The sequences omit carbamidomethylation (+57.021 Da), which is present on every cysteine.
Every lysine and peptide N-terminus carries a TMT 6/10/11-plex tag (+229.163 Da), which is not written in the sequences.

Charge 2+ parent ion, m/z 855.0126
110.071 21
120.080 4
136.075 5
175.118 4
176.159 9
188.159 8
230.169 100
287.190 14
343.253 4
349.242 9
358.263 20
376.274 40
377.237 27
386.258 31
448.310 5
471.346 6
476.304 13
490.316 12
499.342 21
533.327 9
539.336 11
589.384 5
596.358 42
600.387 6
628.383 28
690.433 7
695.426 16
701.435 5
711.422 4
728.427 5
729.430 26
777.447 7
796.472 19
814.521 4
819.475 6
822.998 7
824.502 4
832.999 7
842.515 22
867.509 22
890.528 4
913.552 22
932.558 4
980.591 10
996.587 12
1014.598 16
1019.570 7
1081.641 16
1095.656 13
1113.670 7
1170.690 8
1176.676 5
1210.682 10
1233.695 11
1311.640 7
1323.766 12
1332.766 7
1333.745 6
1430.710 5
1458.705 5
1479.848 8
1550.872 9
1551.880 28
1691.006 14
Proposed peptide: FVGPFLETVNK (90%)
PTMs: only the fixed ones
Elemental formula: C76[13C]8H131N15[15N]2O20
Calculated mass: 1707.9965 Da
Mass error: +8.3 ppm
Share of listed intensity explained: 35%
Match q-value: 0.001
Protein match: AAA+ ATPase domain-containing protein (NEMVEDRAFT_v1g245829, A7SK91)
Location: 1309-1319
Precursor neutral mass: 1708.011 Da
Residues the ladder does not order: P4-F5
Peak identities: {"Imm-F": 120.080, "intact tag": 230.169, "a1": 349.242, "y1-H2O": 358.263, "y1": 376.274, "b1": 377.237, "a2": 448.310, "b2": 476.304, "y2": 490.316, "b3": 533.327, "y3": 589.384, "y4": 690.433, "b5": 777.447, "y5": 819.475, "b6": 890.528, "y6": 932.558, "b7": 1019.570, "y8": 1176.676, "y9": 1233.695, "y10": 1332.766}

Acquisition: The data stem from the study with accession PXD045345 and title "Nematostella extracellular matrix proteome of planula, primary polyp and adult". The sample was prepared from Nematostella vectensis. Sample conditions: material: decellularized mesoglea (extracellular matrix). Protein digestion was performed with trypsin. Instrument: Q Exactive.